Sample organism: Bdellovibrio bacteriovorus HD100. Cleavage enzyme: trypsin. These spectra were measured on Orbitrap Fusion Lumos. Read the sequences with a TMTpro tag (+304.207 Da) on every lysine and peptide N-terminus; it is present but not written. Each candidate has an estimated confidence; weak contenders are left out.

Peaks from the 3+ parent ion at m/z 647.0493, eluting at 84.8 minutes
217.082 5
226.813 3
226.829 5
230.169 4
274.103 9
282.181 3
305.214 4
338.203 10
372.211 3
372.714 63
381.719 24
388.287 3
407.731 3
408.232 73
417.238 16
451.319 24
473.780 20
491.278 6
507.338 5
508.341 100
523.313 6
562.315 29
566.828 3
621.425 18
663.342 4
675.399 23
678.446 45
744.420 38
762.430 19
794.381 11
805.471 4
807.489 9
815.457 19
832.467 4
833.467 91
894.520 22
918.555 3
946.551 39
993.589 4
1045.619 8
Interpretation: GEALSALVSEGLGK (0.99)
Modifications: only the fixed ones
Formula: C73[13C]14H149N17[15N]4O27
Calculated mass: 1938.1283 Da
Share of listed intensity explained: 66%
Bonds covered: 12 of 13
Species: Bdellovibrio bacteriovorus
Order taken from the database: G1-E2
Peaks accounted for: y1 at 451.319, y2 at 508.341, y3 at 621.425, y4 at 678.446, y5 at 807.489, y6 at 894.520, y7 at 993.589, b2 at 491.278, b3 at 562.315, b4 at 675.399, b5 at 762.430, b6 at 833.467, b7 at 946.551, b8 at 1045.619, b5-H2O at 744.420, b6-H2O at 815.457, a6 at 805.471, a7 at 918.555, internal SE at 217.082, internal SEG at 274.103, cleaved tag at 305.214